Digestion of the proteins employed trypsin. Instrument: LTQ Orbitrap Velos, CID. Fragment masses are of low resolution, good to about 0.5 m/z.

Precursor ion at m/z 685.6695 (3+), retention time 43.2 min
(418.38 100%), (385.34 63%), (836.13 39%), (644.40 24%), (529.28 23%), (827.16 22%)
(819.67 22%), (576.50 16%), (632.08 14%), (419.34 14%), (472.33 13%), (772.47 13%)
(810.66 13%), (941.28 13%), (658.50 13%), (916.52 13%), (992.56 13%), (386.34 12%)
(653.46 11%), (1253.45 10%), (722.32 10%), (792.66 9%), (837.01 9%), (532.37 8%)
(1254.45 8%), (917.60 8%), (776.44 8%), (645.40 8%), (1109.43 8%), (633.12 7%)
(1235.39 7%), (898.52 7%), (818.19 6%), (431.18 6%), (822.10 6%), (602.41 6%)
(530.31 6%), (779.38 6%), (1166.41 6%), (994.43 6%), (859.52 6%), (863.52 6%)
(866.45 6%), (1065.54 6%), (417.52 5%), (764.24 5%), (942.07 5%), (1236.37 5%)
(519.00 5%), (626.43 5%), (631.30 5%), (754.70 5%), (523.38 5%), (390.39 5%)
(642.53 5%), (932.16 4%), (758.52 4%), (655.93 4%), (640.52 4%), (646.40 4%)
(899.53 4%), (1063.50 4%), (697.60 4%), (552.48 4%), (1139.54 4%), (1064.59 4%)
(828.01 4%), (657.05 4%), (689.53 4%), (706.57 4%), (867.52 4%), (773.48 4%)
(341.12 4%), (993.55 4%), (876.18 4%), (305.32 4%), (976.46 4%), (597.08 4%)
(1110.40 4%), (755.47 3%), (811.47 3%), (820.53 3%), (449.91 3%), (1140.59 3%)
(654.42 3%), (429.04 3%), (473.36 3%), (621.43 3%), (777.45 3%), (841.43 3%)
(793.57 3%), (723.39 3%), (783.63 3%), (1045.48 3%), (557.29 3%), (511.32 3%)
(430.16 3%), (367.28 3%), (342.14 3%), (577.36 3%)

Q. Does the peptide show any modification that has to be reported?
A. Yes, it is modified: an iTRAQ 8-plex tag on the N-terminus and oxidation on M8.

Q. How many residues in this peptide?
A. Length: 17 residues.

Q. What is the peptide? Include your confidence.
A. [+304.2054]-LPSSSSEM[+15.9949]GSQDGSPLR
P(correct): 99%

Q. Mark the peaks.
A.
ion	m/z
y3	385.34
y4	472.33
y5	529.28
y6	644.40
y7	772.47
y8	859.52
y9	916.52
y10	1063.50
y10^2	532.37
y16^2	819.67
b1	418.38
b3	602.41
b4	689.53
b5	776.44
b6	863.52
b7	992.56
b8	1139.54
b13^2	792.66
b14^2	836.13
b16^2	941.28
y3-18	367.28
y5-18	511.32
y6-18	626.43
y16-18^2	810.66
b5-18	758.52
b14-18^2	827.16
a1	390.39
y3 M+1	386.34
b1 M+1	419.34
y4 M+1	473.36
y5 M+1	530.31
y6 M+1	645.40
y7 M+1	773.48
b5 M+1	777.45
y9 M+1	917.60
b7 M+1	993.55
b8 M+1	1140.59

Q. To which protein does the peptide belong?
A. Glutathione hydrolase 7 (Ggt7, Q99MZ4, Rattus norvegicus), residues 70 to 86.

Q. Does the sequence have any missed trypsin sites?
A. None present.

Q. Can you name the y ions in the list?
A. y3, y4, y5, y6, y7, y8, y9, y10 and y16.